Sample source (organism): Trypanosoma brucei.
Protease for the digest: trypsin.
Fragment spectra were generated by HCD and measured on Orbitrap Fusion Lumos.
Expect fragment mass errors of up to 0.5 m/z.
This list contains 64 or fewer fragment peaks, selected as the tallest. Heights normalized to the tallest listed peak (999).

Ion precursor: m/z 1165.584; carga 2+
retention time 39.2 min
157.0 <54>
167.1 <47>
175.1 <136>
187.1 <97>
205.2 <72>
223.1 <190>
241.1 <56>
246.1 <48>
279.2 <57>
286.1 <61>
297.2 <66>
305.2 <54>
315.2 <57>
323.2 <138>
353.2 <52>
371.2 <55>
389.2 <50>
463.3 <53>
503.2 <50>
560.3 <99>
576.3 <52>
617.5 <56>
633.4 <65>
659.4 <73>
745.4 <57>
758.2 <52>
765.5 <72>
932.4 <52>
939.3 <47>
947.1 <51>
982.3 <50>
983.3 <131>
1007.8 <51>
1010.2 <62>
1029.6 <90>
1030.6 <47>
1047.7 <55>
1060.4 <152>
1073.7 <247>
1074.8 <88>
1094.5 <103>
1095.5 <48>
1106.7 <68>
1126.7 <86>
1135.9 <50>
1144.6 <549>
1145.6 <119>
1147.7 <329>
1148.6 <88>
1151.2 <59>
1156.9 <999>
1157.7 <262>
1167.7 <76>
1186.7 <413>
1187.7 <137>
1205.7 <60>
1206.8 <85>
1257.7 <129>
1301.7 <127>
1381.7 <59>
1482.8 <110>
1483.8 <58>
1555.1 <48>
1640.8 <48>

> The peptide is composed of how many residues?
21 residues in total.

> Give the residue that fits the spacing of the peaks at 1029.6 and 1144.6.
A residue mass of 115.0, that of aspartate (D), matches the observed gap of 115.0.

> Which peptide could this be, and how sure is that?
NPSNFVVRDDLPQSQGSSVQR
Confidence: 0.99
Alternative assignments: n/a

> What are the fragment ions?
175.1 y1, 576.3 y5, 633.4 y6, 1073.7 y10, 1186.7 y11, 1301.7 y12, 1060.4 y19²⁺, 560.3 b5, 659.4 b6, 1029.6 b9, 1144.6 b10, 1257.7 b11, 1482.8 b13, 1126.7 b10-H2O, 1156.9 precursor-H2O²⁺, 1030.6 b9+i, 1074.8 y10+i, 1145.6 b10+i, 1187.7 y11+i, 1483.8 b13+i

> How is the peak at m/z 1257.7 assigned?
Identity of m/z 1257.7: b11 - the first 11 residues (NPSNFVVRDDL), charge 1+.